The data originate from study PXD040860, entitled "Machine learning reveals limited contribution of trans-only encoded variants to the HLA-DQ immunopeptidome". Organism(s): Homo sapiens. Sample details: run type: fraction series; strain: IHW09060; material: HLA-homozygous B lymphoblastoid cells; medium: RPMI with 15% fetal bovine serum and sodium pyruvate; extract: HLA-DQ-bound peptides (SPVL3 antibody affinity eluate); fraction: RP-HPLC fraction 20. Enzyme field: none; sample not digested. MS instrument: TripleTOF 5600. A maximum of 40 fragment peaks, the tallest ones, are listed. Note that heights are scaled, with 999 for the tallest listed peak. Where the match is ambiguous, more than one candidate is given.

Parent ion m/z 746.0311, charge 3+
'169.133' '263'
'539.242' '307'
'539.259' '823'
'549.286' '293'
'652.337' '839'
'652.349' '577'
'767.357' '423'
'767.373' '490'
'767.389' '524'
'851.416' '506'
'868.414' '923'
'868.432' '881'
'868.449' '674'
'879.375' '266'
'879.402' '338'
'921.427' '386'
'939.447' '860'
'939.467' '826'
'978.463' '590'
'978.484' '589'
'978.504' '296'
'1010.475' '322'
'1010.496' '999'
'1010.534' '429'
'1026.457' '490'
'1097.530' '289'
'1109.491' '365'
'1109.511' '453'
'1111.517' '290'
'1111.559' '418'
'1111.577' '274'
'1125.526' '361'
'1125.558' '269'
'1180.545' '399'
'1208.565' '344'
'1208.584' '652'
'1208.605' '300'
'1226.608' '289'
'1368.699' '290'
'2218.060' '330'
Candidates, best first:
  VPVQSHSENFTAATDLSRYN: 90%
PTMs: none
Chemical formula: C96H146N28O34
Mass error: +7.1 ppm
Matched intensity: 46%
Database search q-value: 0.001
Protein: Tumor necrosis factor receptor superfamily member 19 (TNFRSF19, Q9NS68)
Residues: 360-379
Organism: Homo sapiens
Residues whose order the peaks leave open: V1-N9, S17-N20
Fragment annotation: 169.133 = a2 | 539.259 = y4 | 549.286 = int PVQSH | 652.337 = y5 | 767.373 = y6 | 851.416 = y7-NH3 | 868.414 = y7 | 921.427 = y8-H2O | 939.447 = y8 | 978.463 = b9 | 1010.496 = y9 | 1097.530 = a10 | 1111.517 = y10 | 1125.526 = b10 | 1208.565 = b11-H2O | 1226.608 = b11 | 1368.699 = b13